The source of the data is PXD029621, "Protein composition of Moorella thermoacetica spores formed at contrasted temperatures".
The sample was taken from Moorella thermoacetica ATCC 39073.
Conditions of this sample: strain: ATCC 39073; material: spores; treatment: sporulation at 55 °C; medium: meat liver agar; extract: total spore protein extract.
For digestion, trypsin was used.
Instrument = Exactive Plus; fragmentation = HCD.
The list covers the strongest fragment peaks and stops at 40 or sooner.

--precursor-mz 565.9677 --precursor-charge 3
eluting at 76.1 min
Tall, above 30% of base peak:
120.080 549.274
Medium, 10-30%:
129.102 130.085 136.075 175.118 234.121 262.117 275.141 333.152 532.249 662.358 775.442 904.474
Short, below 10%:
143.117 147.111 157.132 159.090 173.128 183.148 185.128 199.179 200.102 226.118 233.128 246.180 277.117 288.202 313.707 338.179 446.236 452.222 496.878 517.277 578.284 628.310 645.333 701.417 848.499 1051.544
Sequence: NFALAQFELLPNYR, high, 99%
PTMs: none
Chemical formula: C80H118N20O21
Calculated monoisotopic mass: 1694.8780 Da
Precursor mass error: +1.9 ppm
Share of listed intensity explained: 81%
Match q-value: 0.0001
Source protein: Pyridoxal-5'-phosphate-dependent enzyme, beta subunit (Moth_2000, Q2RGZ3)
Observed mass: 1694.881 Da
Residues whose order the peaks leave open: N1-F2
Peak identities: y4 at 549.274; imm F at 120.080; y6 at 775.442; y5 at 662.358; b2 at 262.117; b3 at 333.152; a2 at 234.121; y1 at 175.118; y4^2 at 275.141; imm Y at 136.075; y4-NH3 at 532.249; y7 at 904.474; internal FE at 277.117; b5 at 517.277; internal AL-CO at 157.132; y3 at 452.222; b4 at 446.236; y8 at 1051.544; internal AL at 185.128; y2 at 338.179; b6 at 645.333; b6-NH3 at 628.310; internal AQ at 200.102